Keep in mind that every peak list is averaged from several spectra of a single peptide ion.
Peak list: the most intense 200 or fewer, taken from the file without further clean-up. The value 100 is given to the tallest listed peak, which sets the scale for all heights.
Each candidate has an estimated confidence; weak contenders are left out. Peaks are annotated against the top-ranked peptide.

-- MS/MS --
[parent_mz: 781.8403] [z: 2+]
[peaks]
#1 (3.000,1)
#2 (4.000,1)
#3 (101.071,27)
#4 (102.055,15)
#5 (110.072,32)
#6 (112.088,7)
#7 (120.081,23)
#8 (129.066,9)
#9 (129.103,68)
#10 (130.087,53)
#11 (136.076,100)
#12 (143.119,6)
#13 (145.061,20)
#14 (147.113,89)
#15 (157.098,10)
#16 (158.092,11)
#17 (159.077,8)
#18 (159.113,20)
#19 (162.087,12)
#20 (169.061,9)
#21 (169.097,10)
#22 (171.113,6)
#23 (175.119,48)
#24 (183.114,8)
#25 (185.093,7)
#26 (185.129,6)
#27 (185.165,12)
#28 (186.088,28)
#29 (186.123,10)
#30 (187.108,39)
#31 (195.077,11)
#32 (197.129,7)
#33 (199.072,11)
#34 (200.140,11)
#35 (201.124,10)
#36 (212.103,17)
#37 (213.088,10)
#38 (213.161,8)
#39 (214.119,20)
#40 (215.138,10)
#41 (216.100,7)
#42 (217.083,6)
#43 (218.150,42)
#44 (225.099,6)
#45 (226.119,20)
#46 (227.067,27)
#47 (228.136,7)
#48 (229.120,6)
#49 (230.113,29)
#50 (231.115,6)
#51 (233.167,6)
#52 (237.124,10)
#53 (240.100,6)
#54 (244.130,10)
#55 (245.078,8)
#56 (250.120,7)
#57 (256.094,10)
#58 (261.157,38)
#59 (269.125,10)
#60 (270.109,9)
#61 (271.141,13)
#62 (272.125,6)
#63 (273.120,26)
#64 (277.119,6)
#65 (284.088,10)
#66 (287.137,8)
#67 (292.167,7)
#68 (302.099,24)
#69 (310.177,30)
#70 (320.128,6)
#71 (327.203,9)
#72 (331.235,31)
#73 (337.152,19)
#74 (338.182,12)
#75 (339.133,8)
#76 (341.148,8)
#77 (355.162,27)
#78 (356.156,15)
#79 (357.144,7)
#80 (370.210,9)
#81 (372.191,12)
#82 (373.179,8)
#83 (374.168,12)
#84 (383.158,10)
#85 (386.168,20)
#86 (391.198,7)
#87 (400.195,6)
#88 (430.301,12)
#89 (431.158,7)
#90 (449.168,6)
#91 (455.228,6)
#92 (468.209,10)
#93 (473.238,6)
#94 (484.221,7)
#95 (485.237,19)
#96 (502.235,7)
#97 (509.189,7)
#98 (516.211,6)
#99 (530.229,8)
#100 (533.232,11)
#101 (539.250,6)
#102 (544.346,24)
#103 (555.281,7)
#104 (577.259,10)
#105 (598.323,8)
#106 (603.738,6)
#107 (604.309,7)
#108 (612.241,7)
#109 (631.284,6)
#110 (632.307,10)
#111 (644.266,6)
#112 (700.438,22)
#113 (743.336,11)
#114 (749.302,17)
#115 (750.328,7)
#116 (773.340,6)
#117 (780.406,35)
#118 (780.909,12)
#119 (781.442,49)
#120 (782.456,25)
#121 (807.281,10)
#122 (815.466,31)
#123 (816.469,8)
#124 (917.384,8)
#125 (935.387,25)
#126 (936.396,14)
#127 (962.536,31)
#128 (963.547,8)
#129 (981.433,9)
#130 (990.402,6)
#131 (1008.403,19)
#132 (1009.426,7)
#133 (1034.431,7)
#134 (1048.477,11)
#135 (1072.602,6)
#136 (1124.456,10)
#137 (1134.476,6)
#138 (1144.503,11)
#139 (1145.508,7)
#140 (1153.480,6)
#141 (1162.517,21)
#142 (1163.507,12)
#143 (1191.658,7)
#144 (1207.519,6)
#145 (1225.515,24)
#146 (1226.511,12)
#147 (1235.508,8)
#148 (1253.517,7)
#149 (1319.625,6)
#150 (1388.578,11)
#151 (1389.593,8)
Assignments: y1 +K (147.11), y2 +Y (310.18), y5 +GST (555.28), y7 +GD(na) (749.30), y8 +W (935.39), y9 +I (1048.48), y10 +N (1162.52), b2 +ED (245.08), b3 +G (302.10), b9 (1008.40), b12 +GST (1253.52), y1-H2O (129.10), y1-NH3 (130.09), y2-H2O (292.17), y8-H2O (917.38), y10-H2O (1144.50), b2-H2O (227.07), b3-H2O (284.09), b4-H2O (383.16), b9-H2O (990.40), b12-H2O (1235.51), a1 (102.06), a2 (217.08), a12 (1225.52), int(GVN) (271.14), int(DGV) (272.13), int(VNI) (327.20), int(DGVN) (386.17), immonium Y (136.08), y8 isotope (936.40), y10-H2O isotope (1145.51), y10 isotope (1163.51), a12 isotope (1226.51)
Candidate peptides: {"EDGVNIWGDGSTYK with a sodium ion in place of a proton (+21.982 Da) (unlocalised)": 0.99}
From protein: Argininosuccinate synthase (argG, P0A6E4)
Position in protein: 120-133
Species: Escherichia coli

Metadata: In terms of species, the sample is from Escherichia coli. Peptide fragmentation: HCD.